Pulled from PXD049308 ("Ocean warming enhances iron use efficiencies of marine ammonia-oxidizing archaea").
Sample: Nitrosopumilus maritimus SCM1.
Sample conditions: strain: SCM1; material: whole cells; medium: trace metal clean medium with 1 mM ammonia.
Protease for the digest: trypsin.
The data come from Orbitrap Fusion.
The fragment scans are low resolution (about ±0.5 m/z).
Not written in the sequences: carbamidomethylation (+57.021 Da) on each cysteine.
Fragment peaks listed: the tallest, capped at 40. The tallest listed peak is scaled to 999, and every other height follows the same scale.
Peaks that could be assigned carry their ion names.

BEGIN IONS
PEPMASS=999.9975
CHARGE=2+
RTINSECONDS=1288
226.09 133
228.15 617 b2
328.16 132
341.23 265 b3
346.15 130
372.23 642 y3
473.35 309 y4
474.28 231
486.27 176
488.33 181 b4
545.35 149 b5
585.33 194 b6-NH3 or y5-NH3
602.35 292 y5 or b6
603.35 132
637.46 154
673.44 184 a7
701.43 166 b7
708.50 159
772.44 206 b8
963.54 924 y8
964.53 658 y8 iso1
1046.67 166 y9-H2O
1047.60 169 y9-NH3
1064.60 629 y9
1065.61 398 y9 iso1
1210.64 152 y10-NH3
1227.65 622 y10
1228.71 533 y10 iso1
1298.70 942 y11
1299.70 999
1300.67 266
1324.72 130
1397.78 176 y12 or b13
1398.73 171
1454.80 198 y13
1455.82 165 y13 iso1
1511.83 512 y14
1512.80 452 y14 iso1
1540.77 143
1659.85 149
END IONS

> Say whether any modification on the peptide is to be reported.
Yes, modified as follows: oxidation on M4.

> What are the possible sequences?
VQLM[Oxidation]GGVAYTPTYETPQK
Confidence: almost certain, 99%